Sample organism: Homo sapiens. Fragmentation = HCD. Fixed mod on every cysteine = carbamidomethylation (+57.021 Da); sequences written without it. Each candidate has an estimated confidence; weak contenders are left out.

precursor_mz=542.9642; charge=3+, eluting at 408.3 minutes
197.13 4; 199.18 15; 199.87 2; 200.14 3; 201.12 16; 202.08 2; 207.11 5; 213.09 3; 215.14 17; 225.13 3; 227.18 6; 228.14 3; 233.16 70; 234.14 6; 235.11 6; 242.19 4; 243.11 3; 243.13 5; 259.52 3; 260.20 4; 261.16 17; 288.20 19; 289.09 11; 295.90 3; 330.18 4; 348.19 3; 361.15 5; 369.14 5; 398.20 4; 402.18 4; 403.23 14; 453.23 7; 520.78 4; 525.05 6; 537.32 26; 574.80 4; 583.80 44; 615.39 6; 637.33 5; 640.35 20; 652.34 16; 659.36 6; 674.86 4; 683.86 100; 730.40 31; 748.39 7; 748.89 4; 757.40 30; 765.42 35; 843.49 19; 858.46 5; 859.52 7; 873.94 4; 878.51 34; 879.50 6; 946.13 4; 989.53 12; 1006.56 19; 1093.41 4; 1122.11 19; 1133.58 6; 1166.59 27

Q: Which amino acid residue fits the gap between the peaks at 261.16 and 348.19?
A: The match is serine (S): gap 87.03, residue mass 87.03.

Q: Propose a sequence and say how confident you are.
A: LFSLCQLLDRFSK
Est. probability: 99%
Could also be: none in contention

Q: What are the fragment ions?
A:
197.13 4 ?; 199.18 15 internal LL-CO; 199.87 2 ?; 200.14 3 ?; 201.12 16 internal SL; 202.08 2 ?; 207.11 5 internal FS-CO; 213.09 3 ?; 215.14 17 ?; 225.13 3 ?; 227.18 6 internal LL; 228.14 3 ?; 233.16 70 a2+; 234.14 6 y2+; 235.11 6 internal FS; 242.19 4 ?; 243.11 3 ?; 243.13 5 ?; 259.52 3 ?; 260.20 4 ?; 261.16 17 b2+; 288.20 19 ?; 289.09 11 internal CQ; 295.90 3 ?; 330.18 4 b3-H2O+; 348.19 3 b3+; 361.15 5 internal SLC; 369.14 5 ?; 398.20 4 ?; 402.18 4 internal LCQ; 403.23 14 ?; 453.23 7 ?; 520.78 4 ?; 525.05 6 ?; 537.32 26 y4+; 574.80 4 y9-H2O++; 583.80 44 y9++; 615.39 6 ?; 637.33 5 ?; 640.35 20 y10++; 652.34 16 y5+; 659.36 6 ?; 674.86 4 y11-H2O++; 683.86 100 y11++; 730.40 31 ?; 748.39 7 y6-NH3+; 748.89 4 y12-NH3++; 757.40 30 y12++; 765.42 35 y6+; 843.49 19 ?; 858.46 5 ?; 859.52 7 ?; 873.94 4 ?; 878.51 34 y7+; 879.50 6 ?; 946.13 4 ?; 989.53 12 y8-NH3+; 1006.56 19 y8+; 1093.41 4 ?; 1122.11 19 ?; 1133.58 6 ?; 1166.59 27 y9+

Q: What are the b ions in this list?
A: b2 and b3.

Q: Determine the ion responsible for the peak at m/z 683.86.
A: What appears at m/z 683.86 is y11++, namely the last 11 residues (SLCQLLDRFSK), charge 2+.